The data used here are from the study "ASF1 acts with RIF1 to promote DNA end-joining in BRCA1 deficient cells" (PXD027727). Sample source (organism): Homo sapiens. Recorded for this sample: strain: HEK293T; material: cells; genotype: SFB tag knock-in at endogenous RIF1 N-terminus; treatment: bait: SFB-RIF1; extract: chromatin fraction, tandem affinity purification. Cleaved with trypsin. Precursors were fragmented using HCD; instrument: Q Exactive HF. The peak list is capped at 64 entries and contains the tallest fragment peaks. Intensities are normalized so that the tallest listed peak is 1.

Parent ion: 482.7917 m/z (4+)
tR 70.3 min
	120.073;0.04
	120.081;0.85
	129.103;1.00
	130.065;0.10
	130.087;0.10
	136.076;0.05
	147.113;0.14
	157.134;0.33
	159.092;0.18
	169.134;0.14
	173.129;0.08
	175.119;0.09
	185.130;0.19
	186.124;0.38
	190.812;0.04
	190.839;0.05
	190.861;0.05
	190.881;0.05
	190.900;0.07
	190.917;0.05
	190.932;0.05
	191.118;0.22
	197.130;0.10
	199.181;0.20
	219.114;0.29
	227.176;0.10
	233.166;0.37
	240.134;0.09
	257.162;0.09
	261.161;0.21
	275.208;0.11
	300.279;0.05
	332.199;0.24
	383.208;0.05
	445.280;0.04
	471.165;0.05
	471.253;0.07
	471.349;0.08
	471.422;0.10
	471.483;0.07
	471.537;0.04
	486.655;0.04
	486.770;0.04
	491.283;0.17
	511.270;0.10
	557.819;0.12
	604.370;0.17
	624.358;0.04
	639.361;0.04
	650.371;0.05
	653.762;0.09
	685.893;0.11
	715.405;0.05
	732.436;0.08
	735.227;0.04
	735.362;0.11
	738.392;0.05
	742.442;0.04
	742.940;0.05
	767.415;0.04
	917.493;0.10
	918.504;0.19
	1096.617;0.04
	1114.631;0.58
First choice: IFALLAGKPVWQLSEKK
ID confidence: 0.99
Elemental formula: C93H150N22O22
Monoisotopic mass: 1927.1295 Da
Precursor error: +4.2 ppm
Cleavages seen: 12 of 16
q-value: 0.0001
Protein's organism: Homo sapiens
Observed mass: 1927.138 Da
What each peak is:
	120.073;0.04 <?>
	120.081;0.85 <immonium F>
	129.103;1.00 <y1-H2O>
	130.065;0.10 <?>
	130.087;0.10 <y1-NH3>
	136.076;0.05 <?>
	147.113;0.14 <y1>
	157.134;0.33 <int. AL-CO>
	159.092;0.18 <immonium W>
	169.134;0.14 <int. PV-CO>
	173.129;0.08 <?>
	175.119;0.09 <?>
	185.130;0.19 <int. AL>
	186.124;0.38 <int. GK>
	190.812;0.04 <?>
	190.839;0.05 <?>
	190.861;0.05 <?>
	190.881;0.05 <?>
	190.900;0.07 <?>
	190.917;0.05 <?>
	190.932;0.05 <?>
	191.118;0.22 <int. FA-CO>
	197.130;0.10 <int. PV>
	199.181;0.20 <int. LL-CO>
	219.114;0.29 <int. FA>
	227.176;0.10 <int. LL>
	233.166;0.37 <a2>
	240.134;0.09 <?>
	257.162;0.09 <int. AGK>
	261.161;0.21 <b2>
	275.208;0.11 <y2>
	300.279;0.05 <?>
	332.199;0.24 <b3>
	383.208;0.05 <int. PVW>
	445.280;0.04 <b4>
	471.165;0.05 <?>
	471.253;0.07 <?>
	471.349;0.08 <?>
	471.422;0.10 <?>
	471.483;0.07 <?>
	471.537;0.04 <?>
	486.655;0.04 <?>
	486.770;0.04 <?>
	491.283;0.17 <y4>
	511.270;0.10 <int. PVWQ>
	557.819;0.12 <y9++>
	604.370;0.17 <y5>
	624.358;0.04 <?>
	639.361;0.04 <?>
	650.371;0.05 <y11++>
	653.762;0.09 <?>
	685.893;0.11 <y12++>
	715.405;0.05 <y6-NH3>
	732.436;0.08 <y6>
	735.227;0.04 <?>
	735.362;0.11 <?>
	738.392;0.05 <?>
	742.442;0.04 <y13++>
	742.940;0.05 <y13++ isotope>
	767.415;0.04 <?>
	917.493;0.10 <?>
	918.504;0.19 <y7>
	1096.617;0.04 <y9-H2O>
	1114.631;0.58 <y9>